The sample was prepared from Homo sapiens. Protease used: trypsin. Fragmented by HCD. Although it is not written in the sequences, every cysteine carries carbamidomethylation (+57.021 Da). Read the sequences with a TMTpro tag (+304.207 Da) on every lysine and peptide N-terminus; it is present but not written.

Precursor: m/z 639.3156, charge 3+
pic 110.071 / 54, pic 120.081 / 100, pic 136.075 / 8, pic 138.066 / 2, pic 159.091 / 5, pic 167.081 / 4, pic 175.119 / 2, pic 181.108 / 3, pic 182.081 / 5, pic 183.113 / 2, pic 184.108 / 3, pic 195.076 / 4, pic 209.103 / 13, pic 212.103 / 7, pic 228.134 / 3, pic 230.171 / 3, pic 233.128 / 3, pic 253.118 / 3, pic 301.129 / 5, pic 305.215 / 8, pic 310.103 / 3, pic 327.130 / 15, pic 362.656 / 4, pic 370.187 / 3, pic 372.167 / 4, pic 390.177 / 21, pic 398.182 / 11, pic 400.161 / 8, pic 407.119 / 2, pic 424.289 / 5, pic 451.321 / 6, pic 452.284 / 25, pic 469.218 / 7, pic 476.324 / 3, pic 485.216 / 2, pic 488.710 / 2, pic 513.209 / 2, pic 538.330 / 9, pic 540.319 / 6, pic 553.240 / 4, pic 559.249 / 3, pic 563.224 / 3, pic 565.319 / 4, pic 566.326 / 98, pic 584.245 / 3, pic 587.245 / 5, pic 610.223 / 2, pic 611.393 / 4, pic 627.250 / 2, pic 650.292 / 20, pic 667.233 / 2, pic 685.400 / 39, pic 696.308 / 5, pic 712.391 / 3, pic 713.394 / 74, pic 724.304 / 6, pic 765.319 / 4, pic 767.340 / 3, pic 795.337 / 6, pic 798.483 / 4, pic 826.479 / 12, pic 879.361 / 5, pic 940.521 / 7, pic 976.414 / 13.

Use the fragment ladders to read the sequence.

Precursor m/z 639.3156, charge 3+, neutral mass 1914.925 Da.

y ladder as read from the C-terminus, with water plus a proton (19.018) as the base:
y1 182.081: +163.063 = Y
y2 253.118: +71.037 = A
y3 390.177: +137.059 = H
y4 553.240: +163.063 = Y
y5 650.292: +97.052 = P
y6 765.319: +115.027 = D
y7 879.361: +114.042 = N
y8 976.414: +97.053 = P
Spacing between the final y ion and MH+: 939.52 = unidentified residues

b series, N-terminal residue first, counted from a proton (1.007):
b1 452.284: +451.277 = F with the terminal +304.21
b2 566.326: +114.042 = N
b3 713.394: +147.068 = F
b4 826.479: +113.085 = L/I
b5 940.521: +114.042 = N

Match: FNFLNPNDPYHAY, calculated mass 1914.923 Da. Note that the steps do not separate L from I.

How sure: firm
Labelled peaks: Imm-F 120.081, b(2) 566.326, b(3) 713.394, Imm-H 110.071, a(3) 685.400, b(1) 452.284, y(3) 390.177, y(5) 650.292, int(PND) 327.130, y(8) 976.414, int(HA) 209.103, b(4) 826.479, int(PYH) 398.182, a(2) 538.330, tag ion 305.215, Imm-Y 136.075, int(NP) 212.103, int(PYHA) 469.218, b(5) 940.521, int(PNDPYH) 724.304, int(PNDPY) 587.245, y(7) 879.361, a(1) 424.289, y(1) 182.081, int(YH) 301.129, y(6) 765.319, a(4) 798.483, y(4) 553.240, y(3)-H2O 372.167, y(2) 253.118, int(NP-CO) 184.108, int(HA-CO) 181.108, int(LN) 228.134, int(DPYH) 513.209, y(8)++ 488.710